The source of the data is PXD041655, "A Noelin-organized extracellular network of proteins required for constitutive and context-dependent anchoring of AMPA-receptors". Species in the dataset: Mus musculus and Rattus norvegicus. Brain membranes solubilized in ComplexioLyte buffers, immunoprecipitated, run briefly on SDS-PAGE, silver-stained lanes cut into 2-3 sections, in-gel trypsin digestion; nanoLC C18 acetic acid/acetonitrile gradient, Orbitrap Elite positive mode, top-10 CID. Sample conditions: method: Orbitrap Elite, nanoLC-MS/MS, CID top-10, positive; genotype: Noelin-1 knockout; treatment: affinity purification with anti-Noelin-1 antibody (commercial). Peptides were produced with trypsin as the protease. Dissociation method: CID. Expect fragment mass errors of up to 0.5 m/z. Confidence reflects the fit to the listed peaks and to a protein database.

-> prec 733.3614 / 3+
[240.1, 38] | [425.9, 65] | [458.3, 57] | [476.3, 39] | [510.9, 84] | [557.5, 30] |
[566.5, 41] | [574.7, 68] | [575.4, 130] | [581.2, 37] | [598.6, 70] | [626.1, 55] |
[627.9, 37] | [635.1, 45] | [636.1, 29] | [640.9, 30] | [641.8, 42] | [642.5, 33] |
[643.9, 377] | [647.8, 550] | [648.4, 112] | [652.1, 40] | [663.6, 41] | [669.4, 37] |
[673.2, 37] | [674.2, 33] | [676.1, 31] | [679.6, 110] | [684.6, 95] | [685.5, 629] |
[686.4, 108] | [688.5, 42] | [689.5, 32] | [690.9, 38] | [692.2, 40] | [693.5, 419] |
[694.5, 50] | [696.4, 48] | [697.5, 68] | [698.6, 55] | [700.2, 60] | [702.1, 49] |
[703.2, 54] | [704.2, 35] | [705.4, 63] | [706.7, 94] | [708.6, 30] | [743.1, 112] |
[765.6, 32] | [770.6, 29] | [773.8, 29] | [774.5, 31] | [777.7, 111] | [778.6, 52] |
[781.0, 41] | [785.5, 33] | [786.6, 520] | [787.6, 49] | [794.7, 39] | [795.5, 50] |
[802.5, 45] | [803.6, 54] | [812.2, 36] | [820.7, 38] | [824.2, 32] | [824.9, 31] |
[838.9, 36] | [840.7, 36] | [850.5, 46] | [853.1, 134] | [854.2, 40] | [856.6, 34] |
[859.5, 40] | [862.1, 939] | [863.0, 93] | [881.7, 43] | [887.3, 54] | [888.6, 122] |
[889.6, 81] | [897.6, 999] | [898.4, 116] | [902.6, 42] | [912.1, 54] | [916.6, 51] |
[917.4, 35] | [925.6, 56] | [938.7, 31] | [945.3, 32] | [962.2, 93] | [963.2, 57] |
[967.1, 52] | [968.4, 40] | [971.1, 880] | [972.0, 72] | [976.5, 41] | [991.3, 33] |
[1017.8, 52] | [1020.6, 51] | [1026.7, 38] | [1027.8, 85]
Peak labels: y7 at 850.5, y9 +GL at 1020.6, y9^2 at 510.9, y10^2 +E at 575.4, y11^2 +H at 643.9, y12^2 +V at 693.5, y13^2 +V at 743.1, y14^2 +S at 786.6, y15^2 +C[+47.9847] at 862.1, y16^2 +A at 897.6, y17^2 +F at 971.1, y17^3 at 647.8, y18^2 +L at 1027.8, y18^3 at 685.5, b5 at 476.3, y15-H2O^2 at 853.1, y16-H2O^2 at 888.6, y17-H2O^2 at 962.2
Assignment: GSLFAC[+47.9847]SVVHEGLHNHLTTK
Match probability: 0.90
Monoisotopic mass: 2197.0586 Da
Precursor mass error: +1.7 ppm
Stretches of unproven order: G1-S2, G12-L13, H14-K20